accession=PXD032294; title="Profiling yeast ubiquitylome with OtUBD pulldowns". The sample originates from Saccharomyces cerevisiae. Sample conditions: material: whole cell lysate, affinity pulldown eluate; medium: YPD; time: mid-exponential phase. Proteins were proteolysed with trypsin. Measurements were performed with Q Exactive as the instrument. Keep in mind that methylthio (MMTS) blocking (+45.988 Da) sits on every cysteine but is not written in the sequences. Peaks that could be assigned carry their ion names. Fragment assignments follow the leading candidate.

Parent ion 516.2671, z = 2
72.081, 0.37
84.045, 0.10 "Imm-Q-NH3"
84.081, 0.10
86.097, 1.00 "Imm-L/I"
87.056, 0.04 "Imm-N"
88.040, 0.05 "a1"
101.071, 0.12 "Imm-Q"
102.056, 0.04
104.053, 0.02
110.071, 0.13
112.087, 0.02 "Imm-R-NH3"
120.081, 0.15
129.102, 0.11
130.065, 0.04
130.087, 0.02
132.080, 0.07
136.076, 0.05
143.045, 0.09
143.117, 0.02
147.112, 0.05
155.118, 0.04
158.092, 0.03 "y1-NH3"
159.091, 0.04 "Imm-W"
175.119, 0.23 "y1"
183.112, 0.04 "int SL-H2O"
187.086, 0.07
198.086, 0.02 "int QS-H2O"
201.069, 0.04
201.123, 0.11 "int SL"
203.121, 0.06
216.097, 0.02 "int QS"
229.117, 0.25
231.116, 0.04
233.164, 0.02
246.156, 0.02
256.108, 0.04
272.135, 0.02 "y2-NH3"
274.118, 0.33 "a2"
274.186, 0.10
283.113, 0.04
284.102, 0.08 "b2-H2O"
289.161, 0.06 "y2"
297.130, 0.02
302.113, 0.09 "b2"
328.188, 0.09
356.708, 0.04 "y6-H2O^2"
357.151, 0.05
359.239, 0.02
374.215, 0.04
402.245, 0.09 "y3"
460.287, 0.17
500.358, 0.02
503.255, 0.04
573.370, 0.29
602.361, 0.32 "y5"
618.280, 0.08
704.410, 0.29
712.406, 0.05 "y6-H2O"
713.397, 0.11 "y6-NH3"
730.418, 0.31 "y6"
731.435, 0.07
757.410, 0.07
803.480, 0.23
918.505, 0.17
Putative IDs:
#1 DWQSLLNR: 0.99
Modified residues: none
Monoisotopic mass: 1030.5196 Da
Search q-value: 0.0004
Source protein: Uncharacterized protein YOL098C (YOL098C, Q12496)
Position in protein: 435-442
Taxon: Saccharomyces cerevisiae
Measured neutral mass: 1030.520 Da